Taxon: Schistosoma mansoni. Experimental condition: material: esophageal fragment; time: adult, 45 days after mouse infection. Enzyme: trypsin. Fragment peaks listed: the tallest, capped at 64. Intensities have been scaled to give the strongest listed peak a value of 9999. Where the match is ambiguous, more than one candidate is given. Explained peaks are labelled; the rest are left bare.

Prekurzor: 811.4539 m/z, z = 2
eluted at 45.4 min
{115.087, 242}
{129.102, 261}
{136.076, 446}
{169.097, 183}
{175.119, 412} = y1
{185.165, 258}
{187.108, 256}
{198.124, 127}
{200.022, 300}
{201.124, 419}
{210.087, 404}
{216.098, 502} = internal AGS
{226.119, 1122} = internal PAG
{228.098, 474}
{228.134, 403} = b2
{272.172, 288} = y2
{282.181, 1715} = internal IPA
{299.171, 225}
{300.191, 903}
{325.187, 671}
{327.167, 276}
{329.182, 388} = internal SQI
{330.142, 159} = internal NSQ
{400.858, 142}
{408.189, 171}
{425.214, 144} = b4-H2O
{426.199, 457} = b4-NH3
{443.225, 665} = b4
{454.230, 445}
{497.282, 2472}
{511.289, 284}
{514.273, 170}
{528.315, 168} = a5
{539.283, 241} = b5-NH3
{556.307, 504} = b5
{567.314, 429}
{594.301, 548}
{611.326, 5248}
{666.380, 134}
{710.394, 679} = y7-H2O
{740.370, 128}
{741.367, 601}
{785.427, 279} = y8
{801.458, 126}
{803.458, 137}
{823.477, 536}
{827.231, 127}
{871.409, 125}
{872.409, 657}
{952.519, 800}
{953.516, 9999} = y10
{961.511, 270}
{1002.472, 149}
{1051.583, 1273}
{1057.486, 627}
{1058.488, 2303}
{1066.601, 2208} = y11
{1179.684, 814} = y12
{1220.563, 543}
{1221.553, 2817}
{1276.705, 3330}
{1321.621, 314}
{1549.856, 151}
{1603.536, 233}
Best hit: LNSQIIPAGQAGSIPR - fairly confident, 90%
Calculated monoisotopic mass: 1620.8948 Da | Mass error: -0.9 ppm | Share of listed intensity explained: 41% | Bond coverage: 7 of 15 | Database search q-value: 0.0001 | From protein: U5 small nuclear ribonucleoprotein 40 kDa protein (G4VPH0) | Residues the ladder does not order: L1-N2, S3-Q4, P7-A8, G9-I14